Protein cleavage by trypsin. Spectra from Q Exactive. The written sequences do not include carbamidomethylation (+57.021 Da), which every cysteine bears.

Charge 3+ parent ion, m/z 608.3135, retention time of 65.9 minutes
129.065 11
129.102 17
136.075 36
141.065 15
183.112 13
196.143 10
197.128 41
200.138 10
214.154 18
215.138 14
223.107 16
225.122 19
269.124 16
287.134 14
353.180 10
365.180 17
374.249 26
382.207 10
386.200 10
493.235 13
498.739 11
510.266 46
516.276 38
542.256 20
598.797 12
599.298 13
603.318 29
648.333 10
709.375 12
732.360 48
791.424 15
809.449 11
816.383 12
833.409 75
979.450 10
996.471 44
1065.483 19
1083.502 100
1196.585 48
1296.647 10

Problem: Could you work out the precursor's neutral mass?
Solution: 1821.919 Da [(m/z − 1.00728) × 3].

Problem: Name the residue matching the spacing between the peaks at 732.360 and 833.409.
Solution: The separation is 101.049, consistent with threonine (T) at residue mass 101.048.

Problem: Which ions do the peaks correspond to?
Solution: 374.25 [y3 +RAK], 603.32 [y5 +ND], 732.36 [y6 +E], 833.41 [y7 +T], 996.47 [y8 +Y], 498.74 [y8 2+], 1083.50 [y9 +S], 542.26 [y9 2+], 1196.59 [y10 +L], 598.80 [y10 2+], 648.33 [y11 2+ +V], 129.10 [y1-H2O], 200.14 [y2-H2O], 816.38 [y7-NH3], 979.45 [y8-NH3], 1065.48 [y9-H2O], 225.12 [b2-NH3], 382.21 [b4-H2O], 510.27 [b5-H2O], 809.45 [b8-H2O], 214.15 [a2], 269.12 [GTQ-H2O internal], 287.13 [GTQ internal], 386.20 [GTQV internal], 136.08 [imm. Y], 599.30 [y10 2+ 13C]

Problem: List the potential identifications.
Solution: QLGTQVLSYTENDRAK
Assignment confidence: firm, 99%

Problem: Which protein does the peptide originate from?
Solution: Myb/SANT-like DNA-binding domain-containing protein (MEDL_10531, A0A8S3QGY5), residues 170 to 185 (shared; other genes: 2).